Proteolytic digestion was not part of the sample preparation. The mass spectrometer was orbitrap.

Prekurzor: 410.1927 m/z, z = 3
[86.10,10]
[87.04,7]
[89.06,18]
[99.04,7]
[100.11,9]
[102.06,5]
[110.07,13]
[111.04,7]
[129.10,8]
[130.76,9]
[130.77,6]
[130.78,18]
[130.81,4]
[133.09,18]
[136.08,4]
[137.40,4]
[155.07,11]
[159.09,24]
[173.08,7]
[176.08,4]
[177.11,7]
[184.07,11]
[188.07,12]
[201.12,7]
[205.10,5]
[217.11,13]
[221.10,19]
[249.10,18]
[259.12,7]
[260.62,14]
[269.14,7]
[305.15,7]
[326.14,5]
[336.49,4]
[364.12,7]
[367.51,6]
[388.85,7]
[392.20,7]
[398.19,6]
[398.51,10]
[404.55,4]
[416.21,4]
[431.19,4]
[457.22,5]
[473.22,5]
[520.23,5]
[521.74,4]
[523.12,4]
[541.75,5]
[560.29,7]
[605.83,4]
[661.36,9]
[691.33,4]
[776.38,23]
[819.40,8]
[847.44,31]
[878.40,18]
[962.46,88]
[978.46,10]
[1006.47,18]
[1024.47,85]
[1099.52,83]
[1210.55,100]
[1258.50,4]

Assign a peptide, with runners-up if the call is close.
EHDRMARQW
Certainty: high

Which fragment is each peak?
a1 (102.06), imm H (110.07), imm W (159.09), y1 (205.10), b2-18 (249.10), b4-18(2+) (260.62), b5-18(2+) (326.14), b3-18 (364.12), y7-17(2+) (473.22), b4-18 (520.23), y8-17(2+) (541.75), y4 (560.29), y5 (691.33), y6 (847.44), b7-18 (878.40), y7 (962.46), b8-18 (1006.47), b8 (1024.47), y8 (1099.52)